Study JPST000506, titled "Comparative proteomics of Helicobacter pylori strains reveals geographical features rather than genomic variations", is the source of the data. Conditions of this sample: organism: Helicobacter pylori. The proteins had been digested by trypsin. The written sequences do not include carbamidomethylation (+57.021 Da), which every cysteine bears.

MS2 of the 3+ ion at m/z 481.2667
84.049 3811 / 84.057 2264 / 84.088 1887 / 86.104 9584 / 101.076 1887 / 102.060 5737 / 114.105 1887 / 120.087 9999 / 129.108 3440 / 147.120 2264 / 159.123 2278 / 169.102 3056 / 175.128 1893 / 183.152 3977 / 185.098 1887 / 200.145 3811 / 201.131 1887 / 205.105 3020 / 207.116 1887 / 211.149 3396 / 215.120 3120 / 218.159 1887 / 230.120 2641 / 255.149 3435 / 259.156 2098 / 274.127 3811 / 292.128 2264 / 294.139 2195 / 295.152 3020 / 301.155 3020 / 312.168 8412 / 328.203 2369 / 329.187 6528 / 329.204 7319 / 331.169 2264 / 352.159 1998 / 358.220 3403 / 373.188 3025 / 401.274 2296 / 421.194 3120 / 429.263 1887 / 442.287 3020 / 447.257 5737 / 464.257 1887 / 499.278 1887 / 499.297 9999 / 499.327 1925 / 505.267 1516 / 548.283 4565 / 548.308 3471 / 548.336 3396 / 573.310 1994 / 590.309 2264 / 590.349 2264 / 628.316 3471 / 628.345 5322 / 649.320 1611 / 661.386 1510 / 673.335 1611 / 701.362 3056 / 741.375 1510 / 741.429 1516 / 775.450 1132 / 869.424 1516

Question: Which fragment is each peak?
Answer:
329.187  y3
442.287  y4
499.297  y5
628.345  y6
741.429  y7
169.102  b2
429.263  b4
573.310  b6
701.362  b7
255.149  y2-NH3
312.168  y3-NH3
292.128  int FSG
358.220  int PLF

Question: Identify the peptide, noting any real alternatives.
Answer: APLFSGQIEGIGPR [near certain, 99%]

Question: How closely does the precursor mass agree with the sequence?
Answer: The calculated value is m/z 481.2648, and the resulting error is +4.0 ppm.

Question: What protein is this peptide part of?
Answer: tRNA uridine 5-carboxymethylaminomethyl modification enzyme MnmG (mnmG, P56138, Helicobacter pylori), residues 259 to 272.